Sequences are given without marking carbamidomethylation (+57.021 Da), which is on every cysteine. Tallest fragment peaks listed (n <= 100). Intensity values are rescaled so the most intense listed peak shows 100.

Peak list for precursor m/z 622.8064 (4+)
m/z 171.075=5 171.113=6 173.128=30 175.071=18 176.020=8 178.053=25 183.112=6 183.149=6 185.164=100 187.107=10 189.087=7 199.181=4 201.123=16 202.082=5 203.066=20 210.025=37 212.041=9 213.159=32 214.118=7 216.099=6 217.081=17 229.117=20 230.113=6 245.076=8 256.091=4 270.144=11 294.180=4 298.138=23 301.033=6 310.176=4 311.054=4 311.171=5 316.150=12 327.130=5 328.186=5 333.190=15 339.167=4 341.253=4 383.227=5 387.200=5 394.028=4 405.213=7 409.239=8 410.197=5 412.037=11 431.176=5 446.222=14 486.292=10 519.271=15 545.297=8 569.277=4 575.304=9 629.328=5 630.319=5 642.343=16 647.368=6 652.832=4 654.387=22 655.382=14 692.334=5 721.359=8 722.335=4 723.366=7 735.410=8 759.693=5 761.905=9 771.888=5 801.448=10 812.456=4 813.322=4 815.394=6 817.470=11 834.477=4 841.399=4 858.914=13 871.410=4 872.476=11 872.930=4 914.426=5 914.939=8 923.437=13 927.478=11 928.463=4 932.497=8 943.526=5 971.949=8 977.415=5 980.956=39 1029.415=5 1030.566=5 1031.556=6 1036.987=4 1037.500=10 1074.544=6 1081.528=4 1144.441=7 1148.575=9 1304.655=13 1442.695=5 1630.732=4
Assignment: VLDSLDESSTHGVSEDGLKWWK (99%)
Modified residues: none; Elemental formula: C110H166N28O38; Calculated mass: 2487.1918 Da; Precursor mass error: +1.9 ppm; Bond coverage: 16 of 21; Measured neutral mass: 2487.196 Da; Stretches of unproven order: V1-L2, G12-V13, S14-E15, G17-L18, W21-K22
Marked peaks:
a2: 185.164
b2: 213.159
internal-LDS-H2O: 298.138
b3-H2O: 310.176
internal-LDS: 316.150
b3: 328.186
y2: 333.190
y6 2+: 409.239
internal-DSLD: 431.176
y3: 519.271
y4: 647.368
y11 2+: 652.832
y12 2+: 721.359
y13 2+: 771.888
y14 2+: 815.394
y6: 817.470
b8-H2O: 841.399
y15 2+: 858.914
y16-H2O 2+: 914.426
y16-NH3 2+: 914.939
y16 2+: 923.437
y7: 932.497
y17-H2O 2+: 971.949
y17 2+: 980.956
y18 2+: 1037.500
y9: 1148.575
y11: 1304.655

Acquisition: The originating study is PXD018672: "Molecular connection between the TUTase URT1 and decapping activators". The origin of the sample is Arabidopsis thaliana. Proteins were subjected to digestion with trypsin.